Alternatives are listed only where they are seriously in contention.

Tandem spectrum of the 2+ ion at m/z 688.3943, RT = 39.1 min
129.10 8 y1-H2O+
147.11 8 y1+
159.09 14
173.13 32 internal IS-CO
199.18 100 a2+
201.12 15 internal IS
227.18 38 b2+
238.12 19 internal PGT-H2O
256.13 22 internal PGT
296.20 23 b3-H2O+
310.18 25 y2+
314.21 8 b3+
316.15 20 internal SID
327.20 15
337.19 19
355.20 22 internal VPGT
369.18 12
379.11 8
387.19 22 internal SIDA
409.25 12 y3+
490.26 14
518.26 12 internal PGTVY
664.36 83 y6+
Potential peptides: {"LISIDAVPGTVYK": 0.99}
Precursor mass error: -1.3 ppm
Share of listed intensity explained: 85%
Backbone bonds with an ion: 6 of 12
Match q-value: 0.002
Observed mass: 1374.774 Da
Residues whose order the peaks leave open: I4-V7, P8-T10

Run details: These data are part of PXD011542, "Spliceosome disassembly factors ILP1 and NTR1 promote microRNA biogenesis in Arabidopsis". Sample source (organism): Arabidopsis thaliana. Peptides were generated by digestion with trypsin. For these measurements the instrument was LTQ Orbitrap Elite and fragmentation was done by HCD.